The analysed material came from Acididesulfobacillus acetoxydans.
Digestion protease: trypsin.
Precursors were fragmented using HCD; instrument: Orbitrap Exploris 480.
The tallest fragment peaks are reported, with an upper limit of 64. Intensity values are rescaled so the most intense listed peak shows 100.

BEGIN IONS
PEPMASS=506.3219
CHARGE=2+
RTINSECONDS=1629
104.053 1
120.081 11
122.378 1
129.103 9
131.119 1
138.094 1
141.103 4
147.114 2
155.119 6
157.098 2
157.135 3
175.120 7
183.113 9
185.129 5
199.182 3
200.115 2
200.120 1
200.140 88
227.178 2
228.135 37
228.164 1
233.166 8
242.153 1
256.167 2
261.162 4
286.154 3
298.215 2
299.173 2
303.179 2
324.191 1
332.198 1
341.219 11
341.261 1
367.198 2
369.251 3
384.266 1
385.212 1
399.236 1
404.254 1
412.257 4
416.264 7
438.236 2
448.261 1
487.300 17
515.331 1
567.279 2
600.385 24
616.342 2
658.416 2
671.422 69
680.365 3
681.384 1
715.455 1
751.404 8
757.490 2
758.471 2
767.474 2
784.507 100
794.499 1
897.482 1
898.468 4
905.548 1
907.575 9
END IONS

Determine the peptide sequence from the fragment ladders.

Precursor record: m/z 506.3219 | charge 2+ | neutral mass 1010.629 Da.

y ladder from the C-terminus, baseline water + proton = 19.018:
y1 175.120: +156.102 = R
y2 303.179: +128.059 = Q
y3 416.264: +113.085 = L/I
y4 487.300: +71.036 = A
y5 600.385: +113.085 = L/I
y6 671.422: +71.037 = A
y7 784.507: +113.085 = L/I
Subtracting the last y ion from MH+: 227.13 = a gap that could be A + R, or L/I + N, or Q + V

Reading from the N-terminal end, the b series starts at a proton (1.007):
b2 228.135: +227.128 = a gap that could be A + R, or L/I + N, or Q + V
b3 341.219: +113.084 = L/I
b4 412.257: +71.038 = A

That gives [227.128 Da]LALALQR; these steps do not settle the rest. L is written for L/I.

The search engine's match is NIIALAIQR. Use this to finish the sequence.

The gap of 227.128 is NI, calculated 227.127.
The peptide's calculated mass is 1010.624 Da.

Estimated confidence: 0.99
Marked peaks: 784.507 [y7], 200.140 [a2], 671.422 [y6], 228.135 [b2], 600.385 [y5], 487.300 [y4], 341.219 [b3], 175.120 [y1], 416.264 [y3], 185.129 [int IA], 412.257 [b4], 369.251 [int IALA], 286.154 [y2-NH3], 157.135 [int IA-CO], 199.182 [int II-CO], 256.167 [int ALA], 303.179 [y2], 767.474 [y7-NH3], 227.178 [int II], 298.215 [int IIA], 324.191 [b3-NH3], 399.236 [y3-NH3], 242.153 [int IQ]
Probable second peptide in the scan: LFALEAYGK, charge 2, m/z 506.28; its peaks: 147.114 [y1], 261.162 [b2], 332.198 [b3], 367.198 [y3], 438.236 [y4], 567.279 [y5], 680.365 [y6], 751.404 [y7], 898.468 [y8]